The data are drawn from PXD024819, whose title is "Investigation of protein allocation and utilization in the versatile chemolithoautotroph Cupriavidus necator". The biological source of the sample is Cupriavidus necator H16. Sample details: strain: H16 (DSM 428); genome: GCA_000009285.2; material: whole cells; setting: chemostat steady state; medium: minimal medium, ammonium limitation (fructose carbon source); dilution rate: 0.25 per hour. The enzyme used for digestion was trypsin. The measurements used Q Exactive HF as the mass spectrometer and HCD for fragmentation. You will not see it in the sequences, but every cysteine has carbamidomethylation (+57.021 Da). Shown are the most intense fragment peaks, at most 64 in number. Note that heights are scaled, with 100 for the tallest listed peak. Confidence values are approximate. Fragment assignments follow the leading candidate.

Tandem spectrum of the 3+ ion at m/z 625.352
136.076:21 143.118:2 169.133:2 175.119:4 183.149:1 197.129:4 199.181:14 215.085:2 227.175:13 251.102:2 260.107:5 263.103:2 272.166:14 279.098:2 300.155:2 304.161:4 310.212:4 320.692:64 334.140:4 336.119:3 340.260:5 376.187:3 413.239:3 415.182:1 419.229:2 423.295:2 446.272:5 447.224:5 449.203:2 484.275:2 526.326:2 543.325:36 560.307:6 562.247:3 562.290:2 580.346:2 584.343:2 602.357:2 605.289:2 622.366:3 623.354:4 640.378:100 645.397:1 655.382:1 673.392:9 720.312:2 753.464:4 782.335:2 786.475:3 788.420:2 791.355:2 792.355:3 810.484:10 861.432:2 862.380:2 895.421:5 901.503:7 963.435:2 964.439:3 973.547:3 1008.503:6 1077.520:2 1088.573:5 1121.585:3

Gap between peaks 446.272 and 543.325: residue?
Subtraction gives 97.053, which matches the residue mass of proline (P) (97.053).

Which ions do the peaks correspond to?
m/z 136.076: imm. Y
m/z 175.119: y1
m/z 199.181: a2
m/z 227.175: b2
m/z 251.102: DY-CO internal
m/z 263.103: FD internal
m/z 272.166: y5^2
m/z 279.098: DY internal
m/z 300.155: DAI internal
m/z 320.692: y6^2
m/z 334.140: FDA internal
m/z 336.119: DYG internal
m/z 340.260: b3
m/z 376.187: IFD internal
m/z 415.182: DAID internal
m/z 446.272: y4
m/z 447.224: IFDA internal
m/z 449.203: IDYG internal
m/z 543.325: y5
m/z 584.343: b5-H2O
m/z 602.357: b5
m/z 622.366: y6-H2O
m/z 623.354: y6-NH3
m/z 640.378: y6
m/z 645.397: a6
m/z 655.382: b6-H2O
m/z 673.392: b6
m/z 753.464: y7
m/z 786.475: b7
m/z 810.484: y8
m/z 901.503: b8
m/z 973.547: y9
m/z 1088.573: y10
m/z 1121.585: b10

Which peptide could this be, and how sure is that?
* LLIFDAIDYGLPPGTLR, probability 99%